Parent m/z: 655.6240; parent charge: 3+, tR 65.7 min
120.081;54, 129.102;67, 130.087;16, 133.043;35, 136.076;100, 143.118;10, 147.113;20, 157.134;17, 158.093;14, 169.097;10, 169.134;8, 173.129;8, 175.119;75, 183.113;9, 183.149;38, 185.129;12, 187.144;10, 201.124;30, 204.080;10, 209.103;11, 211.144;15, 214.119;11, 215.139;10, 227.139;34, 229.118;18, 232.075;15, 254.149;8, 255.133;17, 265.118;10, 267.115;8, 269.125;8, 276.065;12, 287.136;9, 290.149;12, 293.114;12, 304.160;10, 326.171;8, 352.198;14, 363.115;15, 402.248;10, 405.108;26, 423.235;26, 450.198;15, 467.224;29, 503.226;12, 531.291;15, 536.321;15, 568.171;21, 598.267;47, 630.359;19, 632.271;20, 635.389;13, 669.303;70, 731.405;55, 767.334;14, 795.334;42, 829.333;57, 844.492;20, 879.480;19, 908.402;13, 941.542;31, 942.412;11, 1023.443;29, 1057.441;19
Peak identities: 175.119 is y1, 304.160 is y2, 467.224 is y3, 598.267 is y4, 669.303 is y5, 829.333 is y6, 942.412 is y7, 1057.441 is y8, 503.226 is b4, 632.271 is b5, 795.334 is b6, 1023.443 is b8, 158.093 is y1-NH3, 287.136 is y2-NH3, 450.198 is y3-NH3, 211.144 is b2-NH3, 767.334 is a6, 201.124 is int. ID-CO, 204.080 is int. C(+57.02)A-CO, 229.118 is int. ID, 232.075 is int. C(+57.02)A, 265.118 is int. EY-CO, 276.065 is int. C(+57.02)D, 293.114 is int. EY, 363.115 is int. C(+57.02)AM, 405.108 is int. C(+57.02)DE, 568.171 is int. C(+57.02)DEY, 133.043 is immonium C(cam), 136.076 is immonium Y
Top candidate: KVC(+57.02)DEYIDLC(+57.02)AMYER [very high]
Elemental formula: C83H129N21O28S3
Monoisotopic mass: 1963.8478 Da
Precursor mass error: +1.2 ppm
Matched intensity: 55%
Bonds covered: 11 of 14
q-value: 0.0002
Protein: Carboxylesterase, putative (TDE_0187, Q73RA4)
Protein positions: 81-95
Precursor neutral mass: 1963.850 Da

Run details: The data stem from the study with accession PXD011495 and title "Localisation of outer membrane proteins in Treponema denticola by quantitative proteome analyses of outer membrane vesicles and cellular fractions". The specimen is from Treponema denticola ATCC 35405. Recorded for this sample: strain: ATCC 35405. The sample was digested using trypsin. The experiment used Q Exactive as its mass spectrometer.